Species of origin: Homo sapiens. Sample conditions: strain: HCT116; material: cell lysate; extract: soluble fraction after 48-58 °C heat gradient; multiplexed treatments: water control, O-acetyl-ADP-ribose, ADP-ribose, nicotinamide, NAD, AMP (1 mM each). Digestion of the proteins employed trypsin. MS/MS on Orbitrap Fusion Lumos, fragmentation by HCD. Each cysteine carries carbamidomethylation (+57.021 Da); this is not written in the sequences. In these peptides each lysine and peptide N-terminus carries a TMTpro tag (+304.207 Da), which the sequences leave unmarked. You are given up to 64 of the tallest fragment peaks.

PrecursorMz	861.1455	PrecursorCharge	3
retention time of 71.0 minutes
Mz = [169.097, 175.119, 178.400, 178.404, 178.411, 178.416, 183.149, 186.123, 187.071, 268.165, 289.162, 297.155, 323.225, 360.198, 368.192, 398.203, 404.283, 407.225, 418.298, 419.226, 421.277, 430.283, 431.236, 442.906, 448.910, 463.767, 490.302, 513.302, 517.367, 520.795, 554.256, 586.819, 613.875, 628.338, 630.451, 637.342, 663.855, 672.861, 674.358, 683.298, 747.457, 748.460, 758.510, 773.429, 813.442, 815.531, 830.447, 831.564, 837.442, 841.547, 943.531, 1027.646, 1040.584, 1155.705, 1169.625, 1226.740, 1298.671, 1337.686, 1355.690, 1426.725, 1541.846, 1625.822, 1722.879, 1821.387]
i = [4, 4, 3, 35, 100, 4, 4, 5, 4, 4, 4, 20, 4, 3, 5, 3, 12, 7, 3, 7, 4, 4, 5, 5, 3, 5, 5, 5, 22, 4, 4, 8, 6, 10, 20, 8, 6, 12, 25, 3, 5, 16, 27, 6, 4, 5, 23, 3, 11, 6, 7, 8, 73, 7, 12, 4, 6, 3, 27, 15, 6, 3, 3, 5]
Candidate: VLLQTPAQAGEEPLGVGSVAAGGR - secure
PTMs: only the fixed ones
Elemental formula: C106[13C]7H190N30[15N]2O36
Precursor mass error: -1.9 ppm
Intensity explained: 55%
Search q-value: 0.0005
Protein: Histidine--tRNA ligase, cytoplasmic (HARS1, P12081)
Residues: 339-362
Species: Homo sapiens
Specificity: one end was not made by the enzyme
Order not shown by the fragments: G17-V19
Matched peaks:
mz,ion
1040.584,y12
1355.690,y15
758.510,b4
674.358,y8
830.447,y10
517.367,b2
297.155,int PAQ
630.451,b3
1426.725,y16
404.283,b1
1169.625,y13
1027.646,b7
1155.705,b8
943.531,y11
841.547,b5-H2O
1541.846,b12
773.429,y9
1298.671,y14
431.236,y5
368.192,int PAQA
268.165,int PLG
554.256,int PAQAGE
520.795,y12++
175.119,y1
187.071,int GE
1226.740,b9
289.162,y3
169.097,int PA
1337.686,y15-H2O
1722.879,y19
360.198,y4
398.203,int QTPA
1625.822,y18